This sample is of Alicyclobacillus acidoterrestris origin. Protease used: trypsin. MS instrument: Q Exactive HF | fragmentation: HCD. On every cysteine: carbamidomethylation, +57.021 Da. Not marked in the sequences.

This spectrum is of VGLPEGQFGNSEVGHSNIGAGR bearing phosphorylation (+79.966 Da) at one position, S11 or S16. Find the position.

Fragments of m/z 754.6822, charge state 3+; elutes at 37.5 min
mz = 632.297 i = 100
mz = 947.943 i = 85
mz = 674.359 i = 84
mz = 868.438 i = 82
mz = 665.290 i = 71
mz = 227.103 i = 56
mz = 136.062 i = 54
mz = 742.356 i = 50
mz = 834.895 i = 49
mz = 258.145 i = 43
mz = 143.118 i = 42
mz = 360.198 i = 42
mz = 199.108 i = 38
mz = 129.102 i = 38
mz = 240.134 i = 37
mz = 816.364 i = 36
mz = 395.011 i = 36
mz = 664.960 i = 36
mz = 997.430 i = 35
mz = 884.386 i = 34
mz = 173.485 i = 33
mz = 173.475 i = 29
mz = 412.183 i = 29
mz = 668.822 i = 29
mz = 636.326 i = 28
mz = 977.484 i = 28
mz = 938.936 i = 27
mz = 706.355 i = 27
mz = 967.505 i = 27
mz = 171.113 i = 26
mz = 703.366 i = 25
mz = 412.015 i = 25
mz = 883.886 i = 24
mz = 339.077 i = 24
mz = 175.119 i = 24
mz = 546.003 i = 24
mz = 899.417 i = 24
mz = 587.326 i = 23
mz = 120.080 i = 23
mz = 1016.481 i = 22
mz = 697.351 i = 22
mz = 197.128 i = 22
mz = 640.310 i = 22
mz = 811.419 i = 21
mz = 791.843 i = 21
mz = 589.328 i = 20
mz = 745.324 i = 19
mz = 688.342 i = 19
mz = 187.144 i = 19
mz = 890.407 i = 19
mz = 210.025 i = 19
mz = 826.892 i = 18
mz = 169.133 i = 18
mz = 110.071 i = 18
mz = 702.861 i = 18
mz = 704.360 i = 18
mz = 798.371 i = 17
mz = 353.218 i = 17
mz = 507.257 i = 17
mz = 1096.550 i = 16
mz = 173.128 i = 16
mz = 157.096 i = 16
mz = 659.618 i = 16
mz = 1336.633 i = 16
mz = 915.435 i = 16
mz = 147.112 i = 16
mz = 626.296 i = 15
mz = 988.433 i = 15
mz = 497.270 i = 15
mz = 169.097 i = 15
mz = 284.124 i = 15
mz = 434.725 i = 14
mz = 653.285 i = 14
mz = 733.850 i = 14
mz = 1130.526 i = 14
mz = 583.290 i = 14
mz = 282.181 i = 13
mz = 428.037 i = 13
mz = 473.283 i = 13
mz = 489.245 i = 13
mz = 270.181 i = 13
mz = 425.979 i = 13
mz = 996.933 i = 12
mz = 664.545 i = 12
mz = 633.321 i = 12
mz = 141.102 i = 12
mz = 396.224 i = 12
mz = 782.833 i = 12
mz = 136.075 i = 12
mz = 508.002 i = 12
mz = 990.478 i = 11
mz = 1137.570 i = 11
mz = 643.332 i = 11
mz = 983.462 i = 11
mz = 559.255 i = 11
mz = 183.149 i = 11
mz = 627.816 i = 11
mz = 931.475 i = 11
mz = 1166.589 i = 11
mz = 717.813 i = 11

Result: site S11, VGLPEGQFGNS[Phospho]EVGHSNIGAGR. The site that agrees with y_7 at 674.359, y_9 at 868.438 and y_10 at 967.505 is S11 and not S16.

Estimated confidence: 99%
Interpreted peaks: 110.071: immonium H, 120.080: immonium F, 129.102: a_2, 157.096: b_2, 175.119: y_1, 270.181: b_3, 284.124: int PEG, 360.198: y_4, 412.183: int PEGQ, 434.725: y_9++, 473.283: y_5, 559.255: int PEGQF, 583.290: y_12-H3PO4++, 587.326: y_6, 640.310: y_13-H3PO4++, 664.960: y_19+++, 665.290: y_19+++ isotope, 668.822: y_14-H3PO4++, 674.359: y_7, 717.813: y_14++, 742.356: y_15-H3PO4++, 782.833: y_15-NH3++, 811.419: y_8, 834.895: y_17-H3PO4++, 868.438: y_9, 883.886: y_17++, 884.386: y_17++ isotope, 899.417: y_18-H3PO4++, 947.943: y_19-H3PO4++, 967.505: y_10, 996.933: y_19++, 1096.550: y_11, 1336.633: y_14-H3PO4